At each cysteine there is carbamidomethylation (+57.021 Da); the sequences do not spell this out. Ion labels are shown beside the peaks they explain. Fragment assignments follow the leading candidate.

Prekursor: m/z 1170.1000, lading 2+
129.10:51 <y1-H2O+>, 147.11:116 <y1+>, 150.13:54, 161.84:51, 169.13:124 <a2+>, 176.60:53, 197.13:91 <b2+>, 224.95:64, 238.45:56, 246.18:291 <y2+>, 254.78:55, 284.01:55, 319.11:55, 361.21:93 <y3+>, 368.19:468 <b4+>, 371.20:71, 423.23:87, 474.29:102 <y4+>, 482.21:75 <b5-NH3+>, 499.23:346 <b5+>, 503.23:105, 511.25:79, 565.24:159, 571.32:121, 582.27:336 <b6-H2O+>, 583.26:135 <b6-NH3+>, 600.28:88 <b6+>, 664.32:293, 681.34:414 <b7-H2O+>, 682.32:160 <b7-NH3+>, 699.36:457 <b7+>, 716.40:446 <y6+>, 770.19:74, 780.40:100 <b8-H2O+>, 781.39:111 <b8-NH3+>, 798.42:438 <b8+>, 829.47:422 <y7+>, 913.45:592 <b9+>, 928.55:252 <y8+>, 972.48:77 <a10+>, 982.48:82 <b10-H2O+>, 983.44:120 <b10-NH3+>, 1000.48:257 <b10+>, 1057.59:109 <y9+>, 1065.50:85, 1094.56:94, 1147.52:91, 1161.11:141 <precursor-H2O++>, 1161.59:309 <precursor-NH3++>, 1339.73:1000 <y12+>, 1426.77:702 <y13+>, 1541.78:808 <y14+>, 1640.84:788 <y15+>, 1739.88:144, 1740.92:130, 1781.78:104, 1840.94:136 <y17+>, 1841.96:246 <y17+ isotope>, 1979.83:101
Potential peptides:
- PVGNMTVVDSPGQEVLNQLDVK - 99%
Molecular formula: C100H167N27O35S; Calculated monoisotopic mass: 2338.1839 Da; Error: +0.7 ppm; Bond coverage: 16 of 21; Source protein: General transcription factor 3C polypeptide 2 (GTF3C2, Q8WUA4); Protein positions: 16-37; Order not fixed by the main ion series: P1-V2, G3-N4, P11-Q13, N17-Q18

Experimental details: The sample derives from Homo sapiens. Fragmentation = HCD.